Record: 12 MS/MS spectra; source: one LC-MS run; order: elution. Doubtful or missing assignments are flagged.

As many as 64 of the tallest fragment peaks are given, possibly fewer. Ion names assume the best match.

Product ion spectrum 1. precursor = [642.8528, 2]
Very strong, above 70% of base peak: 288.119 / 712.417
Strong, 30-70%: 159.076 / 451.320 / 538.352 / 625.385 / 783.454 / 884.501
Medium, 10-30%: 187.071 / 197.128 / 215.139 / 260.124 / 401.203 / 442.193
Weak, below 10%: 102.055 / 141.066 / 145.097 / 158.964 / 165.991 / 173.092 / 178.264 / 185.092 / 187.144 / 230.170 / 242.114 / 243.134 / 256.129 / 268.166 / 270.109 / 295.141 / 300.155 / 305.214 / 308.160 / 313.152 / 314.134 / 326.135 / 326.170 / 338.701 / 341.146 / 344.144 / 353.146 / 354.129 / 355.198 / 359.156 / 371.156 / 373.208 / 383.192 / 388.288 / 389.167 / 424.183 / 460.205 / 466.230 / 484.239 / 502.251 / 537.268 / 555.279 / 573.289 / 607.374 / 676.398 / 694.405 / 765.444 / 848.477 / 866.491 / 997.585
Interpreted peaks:
  451.320 y(1) +K(+304.21)
  538.352 y(2) +S
  625.385 y(3) +S
  712.417 y(4) +S
  783.454 y(5) +A
  884.501 y(6) +T
  997.585 y(7) +I
  159.076 b(2) +TG
  288.119 b(3) +E
  401.203 b(4) +I
  502.251 b(5) +T
  573.289 b(6) +A
  607.374 y(3)-18
  694.405 y(4)-18
  765.444 y(5)-18
  866.491 y(6)-18
  141.066 b(2)-18
  270.109 b(3)-18
  383.192 b(4)-18
  484.239 b(5)-18
  555.279 b(6)-18
  260.124 a(3)
  373.208 a(4)
  145.097 internal TA-28
  173.092 internal TA
  187.071 internal GE
  187.144 internal IT-28
  197.128 internal IT-18
  215.139 internal IT
  243.134 internal EI
  300.155 internal GEI
  102.055 E immonium
  305.214 tag ion
Plausible peptides:
1. TGEITASSSK(+304.21)	near certain
Modifications: a TMTpro tag on K10
Species: Mus musculus
Measured neutral mass: 1283.691 Da

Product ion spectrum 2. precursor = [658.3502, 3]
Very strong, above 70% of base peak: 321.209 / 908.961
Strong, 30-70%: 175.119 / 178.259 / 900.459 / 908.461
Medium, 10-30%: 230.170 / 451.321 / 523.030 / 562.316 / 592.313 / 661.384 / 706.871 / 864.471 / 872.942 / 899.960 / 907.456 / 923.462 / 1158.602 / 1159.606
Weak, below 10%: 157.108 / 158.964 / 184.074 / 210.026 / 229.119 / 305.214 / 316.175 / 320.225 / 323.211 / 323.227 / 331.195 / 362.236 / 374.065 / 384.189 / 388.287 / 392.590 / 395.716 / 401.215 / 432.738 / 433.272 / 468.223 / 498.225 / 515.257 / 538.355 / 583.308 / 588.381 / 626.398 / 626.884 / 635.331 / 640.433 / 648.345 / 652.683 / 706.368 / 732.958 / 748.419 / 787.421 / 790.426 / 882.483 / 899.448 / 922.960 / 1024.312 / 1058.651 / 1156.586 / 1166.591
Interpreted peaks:
  175.119 y(1) +R
  401.215 y(3) +PQ(+0.98)
  515.257 y(4) +N
  592.313 y(10)^2
  706.368 y(12)^2 +VE
  362.236 b(1) +(+304.21)-G
  433.272 b(2) +A
  562.316 b(3) +E
  661.384 b(4) +V
  790.426 b(5) +E
  899.960 b(14)^2
  157.108 y(1)-18
  384.189 y(3)-17
  498.225 y(4)-17
  864.471 y(7)-17
  432.738 y(7)-17^2
  1166.591 y(10)-17
  583.308 y(10)-18^2
  305.214 tag ion
  706.871 y(12)^2 13C
  900.459 b(14)^2 13C
Plausible peptides:
1. (+304.21)-GAEVESSQPLRNPQ(+0.98)R	very likely
Modifications: a TMTpro tag on the N-terminus and deamidation on Q14
Species: Mus musculus
Measured neutral mass: 1972.029 Da

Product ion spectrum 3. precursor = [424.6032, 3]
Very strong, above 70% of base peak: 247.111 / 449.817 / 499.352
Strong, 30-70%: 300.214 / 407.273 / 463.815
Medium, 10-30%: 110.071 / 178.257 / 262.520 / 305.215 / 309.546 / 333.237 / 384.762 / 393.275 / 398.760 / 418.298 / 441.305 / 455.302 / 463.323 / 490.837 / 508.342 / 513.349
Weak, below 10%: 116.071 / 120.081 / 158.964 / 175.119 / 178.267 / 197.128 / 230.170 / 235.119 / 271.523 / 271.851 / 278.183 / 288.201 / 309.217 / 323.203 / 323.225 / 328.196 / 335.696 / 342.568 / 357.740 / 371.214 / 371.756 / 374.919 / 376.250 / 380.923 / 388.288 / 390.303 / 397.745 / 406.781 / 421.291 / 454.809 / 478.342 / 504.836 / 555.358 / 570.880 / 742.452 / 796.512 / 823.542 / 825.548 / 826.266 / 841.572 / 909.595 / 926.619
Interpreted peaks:
  247.111 y(2) +PM
  357.740 b(3)^2 +(+304.21)-RRP
  407.273 b(4)^2 +V
  926.619 b(5) +I
  463.815 b(5)^2
  513.349 b(6)^2 +V
  796.512 b(4)-17
  398.760 b(4)-17^2
  909.595 b(5)-17
  454.809 b(5)-18^2
  455.302 b(5)-17^2
  504.836 b(6)-17^2
  305.215 tag ion
Plausible peptides:
1. (+304.21)-RRPVIVPM	near certain
Modifications: a TMTpro tag on the N-terminus
Species: Mus musculus
Measured neutral mass: 1270.788 Da

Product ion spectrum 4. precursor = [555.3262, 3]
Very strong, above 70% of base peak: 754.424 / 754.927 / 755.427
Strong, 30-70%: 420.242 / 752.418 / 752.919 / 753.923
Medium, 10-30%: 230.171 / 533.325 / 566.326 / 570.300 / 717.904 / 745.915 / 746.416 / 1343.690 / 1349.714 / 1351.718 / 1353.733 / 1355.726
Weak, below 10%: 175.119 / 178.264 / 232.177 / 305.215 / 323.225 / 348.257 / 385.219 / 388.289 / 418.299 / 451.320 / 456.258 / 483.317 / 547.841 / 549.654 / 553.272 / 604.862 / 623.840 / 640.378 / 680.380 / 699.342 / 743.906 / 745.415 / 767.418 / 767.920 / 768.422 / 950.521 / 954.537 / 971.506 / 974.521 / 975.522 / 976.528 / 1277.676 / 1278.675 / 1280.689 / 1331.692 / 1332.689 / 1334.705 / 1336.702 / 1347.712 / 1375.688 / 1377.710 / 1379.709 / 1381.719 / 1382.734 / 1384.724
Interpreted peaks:
  175.119 y(1) +R
  385.219 y(3) +ID(-18.01)
  456.258 y(4) +A
  570.300 y(5) +N
  699.342 y(6) +E
  566.326 y(7)^2 +K(+304.21)
  623.840 y(8)^2 +D
  418.299 b(1) +(+304.21)-L
  533.325 b(2) +D
  483.317 b(3)^2 +K(+304.21)
  547.841 b(4)^2 +E
  604.862 b(5)^2 +N
  640.378 b(6)^2 +A
  553.272 y(5)-17
  549.654 precursor-17^3
  305.215 tag ion
Plausible peptides:
1. (+304.21)-LDK(+304.21)ENAID(-18.01)R	long shot
2. (+304.21)-LDK(+304.21)ENALD(-18.01)R	long shot
Leucine and isoleucine cannot be told apart here.
Measured neutral mass: 1662.957 Da

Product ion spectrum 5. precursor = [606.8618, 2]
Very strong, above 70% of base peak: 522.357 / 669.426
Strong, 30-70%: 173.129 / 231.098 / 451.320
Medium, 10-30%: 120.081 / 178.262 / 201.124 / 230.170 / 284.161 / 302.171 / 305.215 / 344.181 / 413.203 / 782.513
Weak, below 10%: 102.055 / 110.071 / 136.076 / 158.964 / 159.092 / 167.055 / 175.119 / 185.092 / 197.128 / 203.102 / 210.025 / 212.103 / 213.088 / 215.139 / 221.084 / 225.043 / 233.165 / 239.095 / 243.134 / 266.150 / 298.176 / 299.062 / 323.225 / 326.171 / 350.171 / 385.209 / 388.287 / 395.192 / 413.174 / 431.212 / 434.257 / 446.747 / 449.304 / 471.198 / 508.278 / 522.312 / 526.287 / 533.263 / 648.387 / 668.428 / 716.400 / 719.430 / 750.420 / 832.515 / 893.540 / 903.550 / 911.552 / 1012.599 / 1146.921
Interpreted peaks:
  451.320 y(1) +K(+304.21)
  522.357 y(2) +A
  669.426 y(3) +F
  782.513 y(4) +L
  911.552 y(5) +E
  1012.599 y(6) +T
  201.124 b(2) +SL
  302.171 b(3) +T
  431.212 b(4) +E
  893.540 y(5)-18
  284.161 b(3)-18
  413.203 b(4)-18
  526.287 b(5)-18
  173.129 a(2)
  197.128 internal LT-18
  203.102 internal TE-28
  213.088 internal TE-18
  215.139 internal LT
  231.098 internal TE
  243.134 internal EL
  326.171 internal LTE-18
  344.181 internal LTE
  102.055 E immonium
  120.081 F immonium
  305.215 tag ion
Plausible peptides:
1. SLTELFAK(+304.21)	near certain
Modifications: a TMTpro tag on K8
Species: Mus musculus
Measured neutral mass: 1211.709 Da

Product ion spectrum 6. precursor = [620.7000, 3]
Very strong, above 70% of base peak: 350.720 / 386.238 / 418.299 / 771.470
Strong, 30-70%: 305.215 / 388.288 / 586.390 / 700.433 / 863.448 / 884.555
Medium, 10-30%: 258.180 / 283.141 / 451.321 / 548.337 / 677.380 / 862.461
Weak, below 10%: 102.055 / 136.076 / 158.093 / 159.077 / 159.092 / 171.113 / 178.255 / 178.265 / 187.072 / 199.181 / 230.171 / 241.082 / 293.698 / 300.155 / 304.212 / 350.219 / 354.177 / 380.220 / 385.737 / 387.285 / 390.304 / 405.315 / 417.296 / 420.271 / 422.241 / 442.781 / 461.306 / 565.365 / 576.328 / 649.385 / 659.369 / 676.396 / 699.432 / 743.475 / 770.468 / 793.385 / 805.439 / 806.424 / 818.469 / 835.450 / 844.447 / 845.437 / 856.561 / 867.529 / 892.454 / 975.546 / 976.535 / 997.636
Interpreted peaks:
  451.321 y(1) +K(+304.21)
  548.337 y(2) +N(-17.03)
  677.380 y(3) +E
  806.424 y(4) +E
  863.448 y(5) +G
  976.535 y(6) +L
  418.299 b(1) +(+304.21)-L
  586.390 b(3) +PA
  700.433 b(4) +N
  771.470 b(5) +A
  884.555 b(6) +L
  997.636 b(7) +L
  659.369 y(3)-18
  845.437 y(5)-18
  867.529 b(6)-17
  390.304 a(1)
  743.475 a(5)
  856.561 a(6)
  159.077 internal GE-28
  171.113 internal LG
  187.072 internal GE
  283.141 internal PAN
  300.155 internal LGE
  354.177 internal PANA
  102.055 E immonium
  305.215 tag ion
Plausible peptides:
1. (+304.21)-LPANALLGEEN(-17.03)K(+304.21)	likely
Measured neutral mass: 1859.078 Da

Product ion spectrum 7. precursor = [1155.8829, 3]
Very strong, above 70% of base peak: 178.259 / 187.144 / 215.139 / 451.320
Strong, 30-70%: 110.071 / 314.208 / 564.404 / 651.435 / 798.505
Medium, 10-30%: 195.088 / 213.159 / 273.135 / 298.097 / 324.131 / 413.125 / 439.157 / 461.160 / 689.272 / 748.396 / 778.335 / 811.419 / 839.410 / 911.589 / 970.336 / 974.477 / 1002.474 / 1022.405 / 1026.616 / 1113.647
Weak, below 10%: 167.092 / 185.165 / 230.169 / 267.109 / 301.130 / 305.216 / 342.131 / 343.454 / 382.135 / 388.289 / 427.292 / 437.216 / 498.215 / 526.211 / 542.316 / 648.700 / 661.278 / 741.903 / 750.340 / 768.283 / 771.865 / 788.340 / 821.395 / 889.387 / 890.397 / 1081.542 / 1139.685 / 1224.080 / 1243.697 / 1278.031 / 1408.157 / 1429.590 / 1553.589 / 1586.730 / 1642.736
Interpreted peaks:
  451.320 y(1) +K(+304.21)
  564.404 y(2) +I
  651.435 y(3) +S
  798.505 y(4) +F
  911.589 y(5) +I
  1026.616 y(6) +D
  1113.647 y(7) +S
  215.139 b(2) +TL
  314.208 b(3) +V
  427.292 b(4) +L
  542.316 b(5) +D
  839.410 b(7) +C(+57.02)H
  1002.474 b(8) +Y
  1642.736 b(14)
  890.397 b(15)^2 +H
  1278.031 b(22)^2
  1224.080 y(19)-17^2
  821.395 b(7)-18
  187.144 a(2)
  974.477 a(8)
  167.092 internal GH-28
  185.165 internal LV-28
  195.088 internal GH
  213.159 internal LV
  267.109 internal HE
  273.135 internal HY-28
  298.097 internal C(+57.02)H
  301.130 internal HY
  324.131 internal GHE
  342.131 internal PED
  382.135 internal HED
  413.125 internal DC(+57.02)H
  437.216 internal EIGH
  439.157 internal GHED
  461.160 internal C(+57.02)HY
  526.211 internal LDC(+57.02)H
  110.071 H immonium
  305.216 tag ion
Plausible peptides:
1. TLVLDC(+57.02)HYPEDEIGHEDEAESDIFSIK(+304.21)	near certain
Modifications: carbamidomethylation on C6 and a TMTpro tag on K27
Species: Mus musculus
Measured neutral mass: 3464.627 Da

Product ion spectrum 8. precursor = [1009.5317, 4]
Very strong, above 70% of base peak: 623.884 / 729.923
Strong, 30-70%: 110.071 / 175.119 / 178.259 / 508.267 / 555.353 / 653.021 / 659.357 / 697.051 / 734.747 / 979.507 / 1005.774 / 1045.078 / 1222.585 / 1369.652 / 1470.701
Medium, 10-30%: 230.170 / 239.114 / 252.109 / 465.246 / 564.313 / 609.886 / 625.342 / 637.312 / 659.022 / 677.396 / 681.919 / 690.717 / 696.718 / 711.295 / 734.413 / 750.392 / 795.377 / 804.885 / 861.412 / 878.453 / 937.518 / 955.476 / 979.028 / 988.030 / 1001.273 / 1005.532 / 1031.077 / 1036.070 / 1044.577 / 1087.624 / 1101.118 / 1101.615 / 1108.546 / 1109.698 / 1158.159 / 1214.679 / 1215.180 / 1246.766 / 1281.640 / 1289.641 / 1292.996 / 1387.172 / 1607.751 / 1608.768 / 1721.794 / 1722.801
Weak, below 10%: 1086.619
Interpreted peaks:
  175.119 y(1) +R
  508.267 y(3) +WF
  637.312 y(4) +E
  750.392 y(5) +I
  878.453 y(6) +Q
  979.507 y(7) +T
  1108.546 y(8) +E
  1222.585 y(9) +N
  1369.652 y(10) +F
  1470.701 y(11) +T
  1607.751 y(12) +H
  1721.794 y(13) +N
  861.412 y(13)^2
  465.246 b(1) +(+304.21)-C(+57.02)
  564.313 b(2) +V
  677.396 b(3) +I
  1109.698 b(4) +K(+304.21)
  555.353 b(4)^2
  1246.766 b(5) +H
  623.884 b(5)^2
  729.923 b(7)^2 +PN(+0.98)
  937.518 b(11)^2
  625.342 b(11)^3
  988.030 b(12)^2 +T
  659.022 b(12)^3
  1044.577 b(13)^2 +I
  696.718 b(13)^3
  1101.118 b(14)^2 +L
  734.413 b(14)^3
  1214.679 b(16)^2 +LN
  795.377 y(12)-18^2
  979.028 b(12)-18^2
  1036.070 b(13)-17^2
  239.114 internal HT
  252.109 internal NH
  110.071 H immonium
  659.357 b(12)^3 13C
  697.051 b(13)^3 13C
  734.747 b(14)^3 13C
  1045.078 b(13)^2 13C
  1101.615 b(14)^2 13C
  1215.180 b(16)^2 13C
  1722.801 y(13) 13C
Plausible peptides:
1. (+304.21)-C(+57.02)VIK(+304.21)HPN(+0.98)GTQETILLNHTFNETQIEWFR	near certain
Modifications: a TMTpro tag on the N-terminus, carbamidomethylation on C1, a TMTpro tag on K4 and deamidation on N7
Species: Mus musculus
Measured neutral mass: 4034.098 Da

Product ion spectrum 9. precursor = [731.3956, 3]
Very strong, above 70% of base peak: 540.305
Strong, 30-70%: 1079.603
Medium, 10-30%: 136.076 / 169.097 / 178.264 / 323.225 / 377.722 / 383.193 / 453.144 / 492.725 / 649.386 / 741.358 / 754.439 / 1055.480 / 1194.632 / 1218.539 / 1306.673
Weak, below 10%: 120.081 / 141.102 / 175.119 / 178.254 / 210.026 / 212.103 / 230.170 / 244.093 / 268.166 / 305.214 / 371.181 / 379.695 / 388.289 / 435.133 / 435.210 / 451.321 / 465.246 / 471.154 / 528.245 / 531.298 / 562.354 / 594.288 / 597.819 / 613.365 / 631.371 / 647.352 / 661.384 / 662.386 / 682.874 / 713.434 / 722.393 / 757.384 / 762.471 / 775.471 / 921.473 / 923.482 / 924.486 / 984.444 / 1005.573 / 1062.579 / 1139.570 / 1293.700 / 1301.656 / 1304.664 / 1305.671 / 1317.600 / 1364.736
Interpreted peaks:
  451.321 y(1) +K(+304.21)
  562.354 y(2) +E(-18.01)
  649.386 y(3) +S
  762.471 y(4) +L
  465.246 b(1) +(+304.21)-C(+57.02)
  594.288 b(2) +E
  741.358 b(3) +F
  984.444 b(5) +QD
  1055.480 b(6) +A
  1218.539 b(7) +Y
  631.371 y(3)-18
  120.081 F immonium
  136.076 Y immonium
  305.214 tag ion
Plausible peptides:
1. (+304.21)-C(+57.02)EFQDAYVLLSE(-18.01)K(+304.21)	likely
2. (+304.21)-C(+57.02)EFQDAYVLLS(-18.01)EK(+304.21)	long shot
The site of the modification is ambiguous.
Species: Mus musculus
Measured neutral mass: 2191.165 Da

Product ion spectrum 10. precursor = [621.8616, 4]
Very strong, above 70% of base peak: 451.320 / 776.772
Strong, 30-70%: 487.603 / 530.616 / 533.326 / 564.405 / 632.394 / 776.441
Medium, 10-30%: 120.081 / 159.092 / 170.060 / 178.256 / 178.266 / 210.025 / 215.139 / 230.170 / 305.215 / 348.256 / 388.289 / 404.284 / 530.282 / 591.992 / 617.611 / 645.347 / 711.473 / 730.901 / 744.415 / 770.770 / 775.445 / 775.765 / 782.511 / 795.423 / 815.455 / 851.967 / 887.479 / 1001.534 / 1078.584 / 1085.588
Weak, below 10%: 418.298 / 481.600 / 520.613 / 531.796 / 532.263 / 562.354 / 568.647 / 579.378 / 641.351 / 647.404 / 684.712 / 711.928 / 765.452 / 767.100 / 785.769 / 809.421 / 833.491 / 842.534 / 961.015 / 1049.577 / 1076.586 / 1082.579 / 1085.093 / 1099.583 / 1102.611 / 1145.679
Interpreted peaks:
  451.320 y(1) +K(+304.21)
  564.405 y(2) +L
  711.473 y(3) +F
  782.511 y(4) +A
  531.796 y(6)^2 +E(+37.95)I
  647.404 b(6)^2
  711.928 b(7)^2 +E
  795.423 b(8)^2 +E(+37.95)
  851.967 b(9)^2 +I
  887.479 b(10)^2 +A
  961.015 b(11)^2 +F
  617.611 precursor-17^4
  120.081 F immonium
  305.215 tag ion
Plausible peptides:
1. (+304.21)-K(+304.21)VESLQEEIAFLK(+304.21) with a calcium ion in place of two protons (+37.947 Da) (unlocalised)	very likely
Species: Mus musculus
Measured neutral mass: 2483.417 Da

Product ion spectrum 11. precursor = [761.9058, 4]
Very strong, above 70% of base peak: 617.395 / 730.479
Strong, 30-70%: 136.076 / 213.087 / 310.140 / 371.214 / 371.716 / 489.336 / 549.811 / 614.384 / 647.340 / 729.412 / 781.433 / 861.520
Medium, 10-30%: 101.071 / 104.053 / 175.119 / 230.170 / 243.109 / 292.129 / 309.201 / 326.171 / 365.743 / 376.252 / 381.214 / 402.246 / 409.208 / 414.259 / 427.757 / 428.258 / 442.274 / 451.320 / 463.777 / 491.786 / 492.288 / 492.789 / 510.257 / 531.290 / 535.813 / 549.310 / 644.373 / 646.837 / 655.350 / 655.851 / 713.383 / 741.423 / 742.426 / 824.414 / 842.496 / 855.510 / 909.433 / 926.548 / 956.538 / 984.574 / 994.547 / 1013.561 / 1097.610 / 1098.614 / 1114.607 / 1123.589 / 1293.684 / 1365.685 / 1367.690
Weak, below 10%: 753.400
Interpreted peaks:
  175.119 y(1) +R
  402.246 y(3) +QV
  531.290 y(4) +E
  644.373 y(5) +L
  781.433 y(6) +H
  994.547 y(8) +NV
  1123.589 y(9) +E
  1293.684 y(11) +GL
  376.252 b(1) +(+304.21)-A
  489.336 b(2) +I
  617.395 b(3) +Q
  730.479 b(4) +I
  861.520 b(5) +M
  824.414 y(14)-17^2
  101.071 Q immonium
  104.053 M immonium
  136.076 Y immonium
Plausible peptides:
1. (+304.21)-AIQIMYQNLQQDGLENVHLEQVR isolated at M+1	very likely
Modifications: a TMTpro tag on the N-terminus
Species: Mus musculus
Measured neutral mass: 3043.594 Da (M+1 peak)

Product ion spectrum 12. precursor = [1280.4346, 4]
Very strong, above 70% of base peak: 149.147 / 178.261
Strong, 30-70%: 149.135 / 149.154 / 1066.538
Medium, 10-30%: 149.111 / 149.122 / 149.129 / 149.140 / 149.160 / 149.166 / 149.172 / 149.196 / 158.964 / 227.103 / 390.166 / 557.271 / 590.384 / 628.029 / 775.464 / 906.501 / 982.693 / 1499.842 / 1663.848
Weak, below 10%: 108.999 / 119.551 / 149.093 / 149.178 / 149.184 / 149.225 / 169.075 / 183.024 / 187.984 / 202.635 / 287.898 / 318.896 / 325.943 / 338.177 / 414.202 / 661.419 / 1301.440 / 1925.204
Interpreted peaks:
  982.693 y(3) +K(+304.21)VK(+304.21)
  590.384 b(3) +(+304.21)-ATI
  661.419 b(4) +A
  775.464 b(5) +N
  906.501 b(6) +M
  1066.538 b(7) +C(+57.02)
Plausible peptides:
1. (+304.21)-ATIANMC(+57.02)PEYGATAAFFPVDEVSIAYLLQTGREEDK(+304.21)VK(+304.21) isolated at M+1	toss-up
Measured neutral mass: 5117.709 Da (M+1 peak)

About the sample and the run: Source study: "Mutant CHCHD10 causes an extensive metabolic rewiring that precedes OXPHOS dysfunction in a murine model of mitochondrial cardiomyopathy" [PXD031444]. The material is from Mus musculus. Experimental condition: material: heart. For digestion, trypsin was used. Which instrument and fragmentation? Orbitrap Fusion Lumos and HCD.